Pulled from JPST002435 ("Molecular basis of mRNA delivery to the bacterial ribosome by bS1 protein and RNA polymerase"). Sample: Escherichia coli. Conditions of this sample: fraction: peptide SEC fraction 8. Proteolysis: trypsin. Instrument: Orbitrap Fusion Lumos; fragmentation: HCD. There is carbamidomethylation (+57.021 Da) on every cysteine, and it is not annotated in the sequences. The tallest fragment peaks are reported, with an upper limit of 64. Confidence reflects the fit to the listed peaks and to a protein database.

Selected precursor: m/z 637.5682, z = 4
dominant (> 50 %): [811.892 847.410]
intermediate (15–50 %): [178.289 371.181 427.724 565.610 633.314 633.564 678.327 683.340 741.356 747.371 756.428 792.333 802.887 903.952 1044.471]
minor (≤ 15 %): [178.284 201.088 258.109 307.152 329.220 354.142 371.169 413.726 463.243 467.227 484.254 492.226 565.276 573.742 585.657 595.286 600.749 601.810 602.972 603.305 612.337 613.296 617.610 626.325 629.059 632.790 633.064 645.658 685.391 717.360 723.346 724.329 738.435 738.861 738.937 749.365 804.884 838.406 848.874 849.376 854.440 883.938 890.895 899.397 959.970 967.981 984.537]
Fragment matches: int AE = 201.09, int EQ = 258.11, b3-NH3 = 354.14, b3 = 371.17, b4-NH3 = 467.23, b4 = 484.25, y13^3+ = 565.28, b5-H2O = 595.29, y9^2+ = 601.81, y14^3+ = 602.97, y14^3+ iso1 = 603.31, b5 = 613.30, precursor-H2O^4+ = 633.06, precursor-NH3^4+ = 633.31, precursor-NH3^4+ iso1 = 633.56, y15^3+ = 645.66, y10^2+ = 683.34, y5 = 717.36, b6-H2O = 723.35, b6-NH3 = 724.33, y11-NH3^2+ = 738.86, b6 = 741.36, y11^2+ = 747.37, y12-H2O^2+ = 802.89, y12^2+ = 811.89, y13-H2O^2+ = 838.41, y13^2+ = 847.41, b7 = 854.44, y14^2+ = 903.95, y15^2+ = 967.98
Leading candidate: QNQLEQLAEQYDELKHE[+14.0157]FE[+14.0157]K
Probability correct: 0.75
Other contenders: n/a
Precursor neutral mass: 2546.244 Da